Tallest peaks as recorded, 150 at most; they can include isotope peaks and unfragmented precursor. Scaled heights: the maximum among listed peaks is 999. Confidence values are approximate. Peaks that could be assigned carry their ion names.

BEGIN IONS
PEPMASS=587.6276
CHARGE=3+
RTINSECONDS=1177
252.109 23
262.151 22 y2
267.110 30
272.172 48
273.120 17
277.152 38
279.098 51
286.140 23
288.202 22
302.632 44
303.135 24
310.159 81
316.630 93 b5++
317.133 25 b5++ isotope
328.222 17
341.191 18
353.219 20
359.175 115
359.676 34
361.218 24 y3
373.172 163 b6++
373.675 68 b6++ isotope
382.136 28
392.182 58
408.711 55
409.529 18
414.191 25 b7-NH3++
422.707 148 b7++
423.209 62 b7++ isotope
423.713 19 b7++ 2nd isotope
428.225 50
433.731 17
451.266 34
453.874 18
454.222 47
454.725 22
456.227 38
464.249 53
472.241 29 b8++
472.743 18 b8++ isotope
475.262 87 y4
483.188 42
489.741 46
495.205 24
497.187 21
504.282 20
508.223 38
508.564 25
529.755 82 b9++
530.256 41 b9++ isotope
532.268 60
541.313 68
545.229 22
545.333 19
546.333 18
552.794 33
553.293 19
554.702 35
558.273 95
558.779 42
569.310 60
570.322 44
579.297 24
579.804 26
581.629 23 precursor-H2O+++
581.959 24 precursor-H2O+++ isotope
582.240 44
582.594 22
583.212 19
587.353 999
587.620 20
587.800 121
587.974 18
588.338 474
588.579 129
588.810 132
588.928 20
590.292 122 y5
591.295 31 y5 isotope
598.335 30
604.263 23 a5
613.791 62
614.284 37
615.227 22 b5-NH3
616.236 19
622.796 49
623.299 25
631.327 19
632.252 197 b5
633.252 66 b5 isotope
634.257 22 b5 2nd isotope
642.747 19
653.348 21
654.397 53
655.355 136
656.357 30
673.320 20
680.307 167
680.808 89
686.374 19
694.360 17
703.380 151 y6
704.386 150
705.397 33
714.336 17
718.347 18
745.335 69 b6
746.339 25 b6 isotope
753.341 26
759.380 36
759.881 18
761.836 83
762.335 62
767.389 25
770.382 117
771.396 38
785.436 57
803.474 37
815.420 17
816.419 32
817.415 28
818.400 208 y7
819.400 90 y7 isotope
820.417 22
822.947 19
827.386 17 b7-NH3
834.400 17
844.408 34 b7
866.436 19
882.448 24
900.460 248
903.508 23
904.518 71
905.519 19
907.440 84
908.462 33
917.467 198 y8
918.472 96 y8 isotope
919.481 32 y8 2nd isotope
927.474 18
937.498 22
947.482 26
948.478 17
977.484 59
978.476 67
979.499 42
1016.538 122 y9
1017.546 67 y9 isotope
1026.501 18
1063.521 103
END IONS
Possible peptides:
#1 DQHNHIVVDLDNVSR - 99%
Formula: C73H117N25O26 | Monoisotopic mass: 1759.8602 Da | Error: +0.5 ppm | Share of listed intensity explained: 29% | Bond coverage: 9 of 14 | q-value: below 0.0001 | Neutral mass: 1759.861 Da | Order not fixed by the main ion series: D1-H5, S14-R15

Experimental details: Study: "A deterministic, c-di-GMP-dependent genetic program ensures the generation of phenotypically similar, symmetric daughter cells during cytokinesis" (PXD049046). Sample from Myxococcus xanthus. Conditions of this sample: material: cells; treatment: biotin 100 µM and cephalexin 35 µg/ml; time: 4 h; medium: 1% CTT liquid medium; extract: streptavidin enrichment of biotinylated proteins, on-bead tryptic digest. Protease used: trypsin. Instrument = Orbitrap Exploris 480; fragmentation = HCD.